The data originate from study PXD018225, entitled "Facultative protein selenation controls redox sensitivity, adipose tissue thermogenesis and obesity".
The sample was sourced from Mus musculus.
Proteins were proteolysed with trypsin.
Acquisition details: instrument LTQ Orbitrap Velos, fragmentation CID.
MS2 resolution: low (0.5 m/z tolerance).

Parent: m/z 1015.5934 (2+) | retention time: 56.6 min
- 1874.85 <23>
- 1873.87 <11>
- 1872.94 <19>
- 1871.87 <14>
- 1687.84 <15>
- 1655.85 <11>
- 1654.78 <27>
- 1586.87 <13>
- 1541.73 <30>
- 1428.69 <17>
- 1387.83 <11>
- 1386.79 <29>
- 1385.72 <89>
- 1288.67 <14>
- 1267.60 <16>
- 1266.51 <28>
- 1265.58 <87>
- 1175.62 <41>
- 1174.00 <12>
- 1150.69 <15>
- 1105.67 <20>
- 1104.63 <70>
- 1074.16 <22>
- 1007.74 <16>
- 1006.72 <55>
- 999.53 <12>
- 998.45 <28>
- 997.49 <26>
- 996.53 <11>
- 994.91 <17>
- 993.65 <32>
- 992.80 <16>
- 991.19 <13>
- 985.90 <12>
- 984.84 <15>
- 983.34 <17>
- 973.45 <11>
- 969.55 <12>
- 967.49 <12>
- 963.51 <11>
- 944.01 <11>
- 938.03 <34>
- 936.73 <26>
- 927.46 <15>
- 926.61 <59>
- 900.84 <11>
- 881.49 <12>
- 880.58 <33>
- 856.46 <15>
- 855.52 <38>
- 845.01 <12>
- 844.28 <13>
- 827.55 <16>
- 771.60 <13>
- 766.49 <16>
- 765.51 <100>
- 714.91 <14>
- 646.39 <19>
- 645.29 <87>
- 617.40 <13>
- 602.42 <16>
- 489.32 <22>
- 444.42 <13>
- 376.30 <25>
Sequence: (tmt)-LTSNPLASHDYILK(tmt)
Posterior probability: 99%
Modifications: a TMT 6/10/11-plex tag on the N-terminus and a TMT 6/10/11-plex tag on K14 | Calculated mass: 2029.1614 Da | Precursor error: +5.4 ppm | Bonds covered: 11 of 13 | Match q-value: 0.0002 | Taxon: Mus musculus | Order taken from the database: S3-N4, S8-H9
Peak identities: 765.51 (y4); 1385.72 (y10); 1265.58 (b10); 645.29 (b4); 1104.63 (y7); 926.61 (b7); 1006.72 (precursor-H2O++); 1175.62 (y8); 855.52 (b6); 880.58 (y5); 1541.73 (b12); 1386.79 (y10 M+1); 1266.51 (b10 M+1); 1654.78 (b13); 376.30 (y1); 489.32 (y2); 1105.67 (y7 M+1); 646.39 (b4 M+1); 1428.69 (b11); 602.42 (y3); 766.49 (y4 M+1); 827.55 (a6); 1150.69 (b9); 1687.84 (y13); 927.46 (b7 M+1); 856.46 (b6 M+1); 1288.67 (y9); 714.91 (b11++); 1586.87 (y12); 617.40 (a4); 771.60 (b12++); 881.49 (y5 M+1); 1655.85 (b13 M+1); 996.53 (b8-NH3)